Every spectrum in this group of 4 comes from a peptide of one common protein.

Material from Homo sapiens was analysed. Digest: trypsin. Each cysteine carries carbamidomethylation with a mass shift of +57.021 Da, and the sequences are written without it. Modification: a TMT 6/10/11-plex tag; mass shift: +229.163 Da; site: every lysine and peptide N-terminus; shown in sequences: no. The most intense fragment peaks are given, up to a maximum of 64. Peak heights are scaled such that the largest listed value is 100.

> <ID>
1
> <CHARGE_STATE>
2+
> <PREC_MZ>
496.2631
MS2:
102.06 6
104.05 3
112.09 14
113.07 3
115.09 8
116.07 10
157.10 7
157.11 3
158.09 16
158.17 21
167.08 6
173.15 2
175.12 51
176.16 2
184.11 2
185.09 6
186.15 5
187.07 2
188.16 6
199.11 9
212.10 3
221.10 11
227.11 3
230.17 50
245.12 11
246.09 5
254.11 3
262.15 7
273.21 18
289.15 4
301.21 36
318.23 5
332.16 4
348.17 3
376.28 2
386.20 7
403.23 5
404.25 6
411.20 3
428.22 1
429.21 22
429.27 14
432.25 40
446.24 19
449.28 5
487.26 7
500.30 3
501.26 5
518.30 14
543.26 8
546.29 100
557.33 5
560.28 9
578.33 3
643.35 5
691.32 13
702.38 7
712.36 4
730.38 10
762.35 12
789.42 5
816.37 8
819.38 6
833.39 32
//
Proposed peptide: AMNPSSR (firm, 99%)
Matched peaks:
mz,ion
104.05,imm(M)
112.09,imm(R-NH3)
157.10,internal PS-CO
157.11,y1-H2O
158.09,y1-NH3
167.08,internal PS-H2O
175.12,y1
184.11,internal NP-CO
185.09,internal PS
212.10,internal NP
230.17,whole tag
245.12,y2-NH3
246.09,internal MN
262.15,y2
273.21,a1
301.21,b1
332.16,y3-NH3
404.25,a2
428.22,y4-H2O
429.21,y4-NH3
432.25,b2
446.24,y4
487.26,precursor-H2O++
518.30,a3
543.26,y5-NH3
546.29,b3
560.28,y5
643.35,b4
691.32,y6
702.38,a5
712.36,b5-H2O
730.38,b5

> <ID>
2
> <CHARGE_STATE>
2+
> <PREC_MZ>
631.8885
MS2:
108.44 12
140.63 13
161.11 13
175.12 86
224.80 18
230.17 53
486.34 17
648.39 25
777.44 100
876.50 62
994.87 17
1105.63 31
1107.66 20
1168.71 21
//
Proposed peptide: ASFLEVLVR (firm, 98%)
Matched peaks:
mz,ion
175.12,y1
230.17,whole tag
486.34,y4
648.39,b4
777.44,b5
876.50,b6

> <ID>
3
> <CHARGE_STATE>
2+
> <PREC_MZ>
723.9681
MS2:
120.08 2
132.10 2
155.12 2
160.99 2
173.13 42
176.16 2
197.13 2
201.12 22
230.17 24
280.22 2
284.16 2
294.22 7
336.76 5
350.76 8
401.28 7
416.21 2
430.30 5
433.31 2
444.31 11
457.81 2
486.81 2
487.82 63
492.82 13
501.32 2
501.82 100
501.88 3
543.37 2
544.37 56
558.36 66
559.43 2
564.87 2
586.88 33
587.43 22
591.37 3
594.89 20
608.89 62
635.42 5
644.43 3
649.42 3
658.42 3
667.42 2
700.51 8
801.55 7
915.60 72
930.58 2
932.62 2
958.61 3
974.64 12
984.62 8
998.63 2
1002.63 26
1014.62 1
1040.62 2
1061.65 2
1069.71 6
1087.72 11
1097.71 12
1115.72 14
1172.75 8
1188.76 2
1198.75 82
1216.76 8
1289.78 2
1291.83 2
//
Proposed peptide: KITNSLTVL (firm, 99%)
Matched peaks:
mz,ion
132.10,y1
173.13,internal SL-CO
201.12,internal SL
230.17,whole tag
416.21,internal ITNS
492.82,b5-H2O++
501.82,b5++
558.36,b6++
559.43,a1
587.43,b1
608.89,b7++
649.42,b8-H2O++
658.42,b8++
700.51,b2
801.55,b3
915.60,b4
974.64,a5
984.62,b5-H2O
1002.63,b5
1087.72,a6
1097.71,b6-H2O
1115.72,b6
1198.75,b7-H2O
1216.76,b7

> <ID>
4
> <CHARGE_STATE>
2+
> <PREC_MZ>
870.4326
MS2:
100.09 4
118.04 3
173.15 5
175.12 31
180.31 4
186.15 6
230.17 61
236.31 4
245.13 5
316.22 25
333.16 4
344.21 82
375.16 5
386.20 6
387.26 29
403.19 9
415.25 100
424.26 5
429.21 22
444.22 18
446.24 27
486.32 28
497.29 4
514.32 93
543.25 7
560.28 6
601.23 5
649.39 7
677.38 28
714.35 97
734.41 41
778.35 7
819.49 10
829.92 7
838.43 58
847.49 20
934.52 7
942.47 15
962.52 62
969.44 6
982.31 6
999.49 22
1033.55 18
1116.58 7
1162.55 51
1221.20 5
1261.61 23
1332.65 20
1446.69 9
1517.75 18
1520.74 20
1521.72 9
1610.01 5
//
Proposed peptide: NAVYGIDAM[Oxidation]NPSSR (firm, 99%)
Matched peaks:
mz,ion
175.12,y1
230.17,whole tag
245.13,y2-NH3
316.22,a1
344.21,b1
387.26,a2
415.25,b2
429.21,y4-NH3
446.24,y4
486.32,a3
497.29,b3-NH3
514.32,b3
543.25,y5-NH3
560.28,y5
649.39,a4
677.38,b4
714.35,y7-CH4SO
734.41,b5
778.35,y7
819.49,a6
838.43,precursor-CH4SO++
847.49,b6
934.52,a7
942.47,y9-CH4SO
962.52,b7
999.49,y10-CH4SO
1033.55,b8
1116.58,b9-CH4SO
1162.55,y11-CH4SO
1332.65,y13-CH4SO

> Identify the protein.
Eukaryotic translation initiation factor 3 subunit J (EIF3J, O75822).

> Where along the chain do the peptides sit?
NAVYGIDAMNPSSR (140-153), AMNPSSR (147-153), ASFLEVLVR (177-185), KITNSLTVL (198-206).

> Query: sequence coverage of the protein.
32 of 258 residues, which is 12%.